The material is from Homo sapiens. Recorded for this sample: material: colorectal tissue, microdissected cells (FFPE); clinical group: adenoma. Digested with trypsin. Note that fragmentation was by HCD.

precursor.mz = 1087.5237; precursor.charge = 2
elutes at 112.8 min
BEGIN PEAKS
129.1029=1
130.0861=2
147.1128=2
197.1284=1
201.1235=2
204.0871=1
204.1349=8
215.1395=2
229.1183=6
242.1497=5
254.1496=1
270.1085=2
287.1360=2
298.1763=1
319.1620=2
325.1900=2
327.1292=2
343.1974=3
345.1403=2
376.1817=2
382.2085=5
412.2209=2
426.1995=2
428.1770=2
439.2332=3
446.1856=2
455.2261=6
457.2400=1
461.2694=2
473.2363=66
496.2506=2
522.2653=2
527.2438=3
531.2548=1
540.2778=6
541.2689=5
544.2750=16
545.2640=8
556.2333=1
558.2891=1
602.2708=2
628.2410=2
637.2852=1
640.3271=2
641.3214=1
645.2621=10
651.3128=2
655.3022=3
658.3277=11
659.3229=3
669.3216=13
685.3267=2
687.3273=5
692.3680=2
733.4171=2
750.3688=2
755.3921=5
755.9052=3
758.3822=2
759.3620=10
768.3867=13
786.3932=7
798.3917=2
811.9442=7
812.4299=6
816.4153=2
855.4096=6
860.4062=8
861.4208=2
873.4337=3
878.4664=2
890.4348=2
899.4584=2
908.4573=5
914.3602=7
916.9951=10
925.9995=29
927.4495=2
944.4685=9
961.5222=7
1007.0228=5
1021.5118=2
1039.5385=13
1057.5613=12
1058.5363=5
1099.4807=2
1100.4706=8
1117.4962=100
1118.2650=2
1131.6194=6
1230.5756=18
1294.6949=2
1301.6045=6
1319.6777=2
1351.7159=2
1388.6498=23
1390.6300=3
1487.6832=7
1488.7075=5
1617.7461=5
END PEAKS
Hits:
1) GALTGGTEVSALPC[Carbamidomethyl]TTNAPGN[Deamidated]GK (confidence 99%)
PTMs: carbamidomethylation on C14 and deamidation on N21 | Molecular formula: C89H148N26O35S | Monoisotopic mass: 2173.0321 Da | Backbone bonds with an ion: 17 of 22 | From protein: Ensconsin (MAP7, Q14244) | Position in protein: 631-653 | Order not fixed by the main ion series: G1-L3, P13-C14, T16-N17
Peak identities:
ion	m/z
y1-18	129.1029
y1-17	130.0861
y1	147.1128
int LT-18	197.1284
int EV-28	201.1235
y2	204.1349
int LT	215.1395
int EV	229.1183
b3	242.1497
int PGN[Deamidated]	270.1085
int TNA	287.1360
y3	319.1620
b4-18	325.1900
int PGN[Deamidated]G	327.1292
b4	343.1974
int GGTE	345.1403
y4	376.1817
b5-18	382.2085
b6-18	439.2332
b6	457.2400
y5	473.2363
y6-17	527.2438
b7-18	540.2778
y6	544.2750
b7	558.2891
int PC[Carbamidomethyl]TTNA	645.2621
y13^2	651.3128
b8-18	669.3216
b8	687.3273
y8	759.3620
b9-18	768.3867
b9	786.3932
b10-18	855.4096
y9	860.4062
b10	873.4337
b11	944.4685
b12-18	1039.5385
b12	1057.5613
y11-18	1099.4807
y11-17	1100.4706
y11	1117.4962
y12	1230.5756
y13	1301.6045
y14	1388.6498